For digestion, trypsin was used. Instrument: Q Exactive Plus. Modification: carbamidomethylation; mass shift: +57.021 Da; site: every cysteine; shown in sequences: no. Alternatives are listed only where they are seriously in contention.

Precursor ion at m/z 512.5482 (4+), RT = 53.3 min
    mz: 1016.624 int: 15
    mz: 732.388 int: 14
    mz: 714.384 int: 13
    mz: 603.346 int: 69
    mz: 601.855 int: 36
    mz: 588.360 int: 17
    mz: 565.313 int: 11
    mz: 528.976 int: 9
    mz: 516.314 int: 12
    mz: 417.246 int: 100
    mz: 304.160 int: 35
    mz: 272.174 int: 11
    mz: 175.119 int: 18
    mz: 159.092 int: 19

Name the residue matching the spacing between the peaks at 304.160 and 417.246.
The observed gap, 113.086, agrees with the residue mass of leucine or isoleucine (L/I), 113.084.

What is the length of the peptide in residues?
A total of 17 residues.

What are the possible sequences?
LNTHVKPLIWIESVIER, 99%

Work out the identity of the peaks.
175.119 y1; 304.160 y2; 417.246 y3; 516.314 y4; 603.346 y5; 732.388 y6; 565.313 b5; 1016.624 b9; 601.855 b10(2+); 714.384 y6-H2O; 159.092 imm(W)

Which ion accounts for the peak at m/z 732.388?
m/z 732.388 is due to y6, that is, the last 6 residues (ESVIER), charge 1+.